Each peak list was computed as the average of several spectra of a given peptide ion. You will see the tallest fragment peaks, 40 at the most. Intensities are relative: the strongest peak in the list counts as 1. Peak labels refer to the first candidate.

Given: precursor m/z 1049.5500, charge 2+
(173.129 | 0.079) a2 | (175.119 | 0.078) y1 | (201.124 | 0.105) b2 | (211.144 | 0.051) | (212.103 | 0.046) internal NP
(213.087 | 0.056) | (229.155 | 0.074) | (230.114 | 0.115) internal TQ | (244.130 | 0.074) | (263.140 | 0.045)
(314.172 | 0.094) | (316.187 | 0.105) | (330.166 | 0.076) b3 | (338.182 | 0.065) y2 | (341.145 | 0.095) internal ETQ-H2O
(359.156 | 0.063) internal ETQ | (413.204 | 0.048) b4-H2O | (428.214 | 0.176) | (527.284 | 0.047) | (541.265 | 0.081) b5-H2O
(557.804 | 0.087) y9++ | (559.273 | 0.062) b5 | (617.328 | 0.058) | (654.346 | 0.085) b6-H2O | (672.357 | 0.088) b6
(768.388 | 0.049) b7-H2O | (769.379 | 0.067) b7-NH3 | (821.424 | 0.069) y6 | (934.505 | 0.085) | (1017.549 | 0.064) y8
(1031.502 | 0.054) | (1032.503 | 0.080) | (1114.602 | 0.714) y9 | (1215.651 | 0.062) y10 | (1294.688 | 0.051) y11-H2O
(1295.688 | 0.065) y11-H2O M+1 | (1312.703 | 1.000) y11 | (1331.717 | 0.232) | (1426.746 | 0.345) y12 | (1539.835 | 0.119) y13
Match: TVETQLNPTPPVNQQIYR (99%)
Modifications: none; Calculated monoisotopic mass: 2097.0855 Da; Bonds covered: 11 of 17; Order not fixed by the main ion series: T1-V2, T4-Q5, P11-V12, N13-I16

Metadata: This sample is of Escherichia coli origin. Dissociation method: HCD.